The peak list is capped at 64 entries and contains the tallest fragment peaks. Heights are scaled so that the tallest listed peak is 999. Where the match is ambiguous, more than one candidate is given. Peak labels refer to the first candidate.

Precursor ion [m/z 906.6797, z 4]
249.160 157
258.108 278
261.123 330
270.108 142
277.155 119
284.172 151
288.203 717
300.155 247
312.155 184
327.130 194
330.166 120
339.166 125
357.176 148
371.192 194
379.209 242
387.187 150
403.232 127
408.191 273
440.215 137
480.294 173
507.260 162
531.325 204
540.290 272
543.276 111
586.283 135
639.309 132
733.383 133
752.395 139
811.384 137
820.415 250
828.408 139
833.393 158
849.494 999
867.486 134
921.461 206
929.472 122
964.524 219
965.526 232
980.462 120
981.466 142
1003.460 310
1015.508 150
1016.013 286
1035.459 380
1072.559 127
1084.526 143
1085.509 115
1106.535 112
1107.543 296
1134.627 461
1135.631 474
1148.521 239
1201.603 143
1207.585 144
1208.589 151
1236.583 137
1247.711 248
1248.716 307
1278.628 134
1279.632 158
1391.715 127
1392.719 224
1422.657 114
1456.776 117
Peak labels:
mz,ion
284.172,y_2
480.294,y_4
1035.459,y_17++
300.155,b_3
371.192,b_4
586.283,b_6
828.408,b_8
1003.460,y_17-CH4SO++
811.384,b_8-NH3
Plausible peptides: {"AIDANTLEVQLDTAVPYFVMM(ox)M(ox)GHTTMMPVHK": 0.10, "AIDANTLEVQLDTAVPYFVMM(ox)MGHTTM(ox)MPVHK": 0.05, "AIDANTLEVQLDTAVPYFVMMM(ox)GHTTM(ox)MPVHK": 0.05, "AIDANTLEVQLDTAVPYFVM(ox)MM(ox)GHTTMMPVHK": 0.05, "anything else": 0.75}
The doubt is over which residue is modified.
Precursor neutral mass: 3622.690 Da

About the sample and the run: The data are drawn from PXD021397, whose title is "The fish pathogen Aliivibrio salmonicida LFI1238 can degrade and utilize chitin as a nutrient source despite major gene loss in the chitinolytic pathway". The sample derives from Aliivibrio salmonicida LFI1238. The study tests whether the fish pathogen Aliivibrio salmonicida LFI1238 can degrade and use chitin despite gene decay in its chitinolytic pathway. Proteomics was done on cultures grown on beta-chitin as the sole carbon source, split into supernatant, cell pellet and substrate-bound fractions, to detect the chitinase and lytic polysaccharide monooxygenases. Recorded for this sample: strain: LFI1238; medium: minimal medium with 1% beta-chitin as sole carbon source; time: mid-exponential phase. Digestion was done with trypsin. Instrument: Q Exactive, HCD.